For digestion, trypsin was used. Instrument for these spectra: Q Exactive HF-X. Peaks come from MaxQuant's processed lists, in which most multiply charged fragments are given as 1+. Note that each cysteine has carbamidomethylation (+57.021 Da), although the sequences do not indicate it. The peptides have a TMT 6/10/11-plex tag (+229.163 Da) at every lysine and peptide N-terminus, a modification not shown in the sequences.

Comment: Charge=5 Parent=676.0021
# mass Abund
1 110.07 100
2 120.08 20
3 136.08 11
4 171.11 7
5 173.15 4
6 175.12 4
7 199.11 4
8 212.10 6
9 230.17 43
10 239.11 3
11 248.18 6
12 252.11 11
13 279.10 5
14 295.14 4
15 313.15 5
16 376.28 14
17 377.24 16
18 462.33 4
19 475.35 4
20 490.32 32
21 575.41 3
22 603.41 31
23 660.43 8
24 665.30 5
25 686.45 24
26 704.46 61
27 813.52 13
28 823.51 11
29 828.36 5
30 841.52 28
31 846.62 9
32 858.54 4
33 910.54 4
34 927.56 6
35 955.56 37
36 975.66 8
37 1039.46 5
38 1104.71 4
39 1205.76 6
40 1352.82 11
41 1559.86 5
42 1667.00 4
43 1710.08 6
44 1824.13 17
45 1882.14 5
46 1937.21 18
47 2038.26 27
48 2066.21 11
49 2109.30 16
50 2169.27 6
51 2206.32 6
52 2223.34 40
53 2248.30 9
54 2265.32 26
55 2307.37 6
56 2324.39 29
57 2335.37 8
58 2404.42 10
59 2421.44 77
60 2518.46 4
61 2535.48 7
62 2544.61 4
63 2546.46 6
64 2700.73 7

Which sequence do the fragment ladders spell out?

Precursor record: m/z 676.0021 | charge 5+ | neutral mass 3374.974 Da.

y fragments, read from the C-terminus, starting with one water and one proton (19.018):
y1 376.28: +357.26 = K(+229.16)
y3 846.62: +470.34 = possibly K(+229.16) + L/I (order not shown)
y4 975.66: +129.04 = E
y5 1104.71: +129.05 = E
y6 1205.76: +101.05 = T
y7 1352.82: +147.06 = F
y8 1710.08: +357.26 = K(+229.16)
y9 1824.13: +114.05 = N
y10 1937.21: +113.08 = L/I
y11 2038.26: +101.05 = T
y12 2109.30: +71.04 = A
y13 2223.34: +114.04 = N
y14 2324.39: +101.05 = T
y15 2421.44: +97.05 = P
y16 2535.48: +114.04 = N
From the end of the y ladder to the whole peptide (MH+): 840.50 = an unread stretch

Beginning at a proton (1.007), read the b ions from the N-terminus:
b1 377.24: +376.23 = F with the terminal +229.16
b2 490.32: +113.08 = L/I
b3 603.41: +113.09 = L/I
b4 704.46: +101.05 = T
b5 841.52: +137.06 = H
b6 955.56: +114.04 = N

Together the steps give FLLTHNPTNATLNKFTEE<gap 470.34>K, with each open stretch written as its mass. Any L could be I.

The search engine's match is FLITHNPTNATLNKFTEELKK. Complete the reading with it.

LK(+229.16) weighs 470.342, for the gap of 470.34.
The whole peptide comes to 3374.974 Da, against 3374.974 measured.

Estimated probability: 0.99
Peak identities: 110.07 imm H | 2421.44 y15 | 704.46 b4 | 230.17 intact tag | 2223.34 y13 | 955.56 b6 | 490.32 b2 | 603.41 b3 | 2324.39 y14 | 841.52 b5 | 2038.26 y11 | 686.45 b4-18 | 120.08 imm F | 1937.21 y10 | 1824.13 y9 | 377.24 b1 | 2109.30 y12 | 376.28 y1 | 813.52 a5 | 252.11 int HN | 823.51 b5-18 | 1352.82 y7 | 2404.42 y15-17 | 846.62 y3 | 975.66 y4 | 171.11 int PT-28 | 2535.48 y16 | 1710.08 y8 | 1205.76 y6 | 2307.37 y14-17 | 2206.32 y13-17 | 212.10 int NP | 927.56 a6 | 313.15 int NPT | 1104.71 y5 | 462.33 a2 | 199.11 int PT | 2518.46 y16-17 | 295.14 int NPT-18 | 575.41 a3 | 239.11 int TH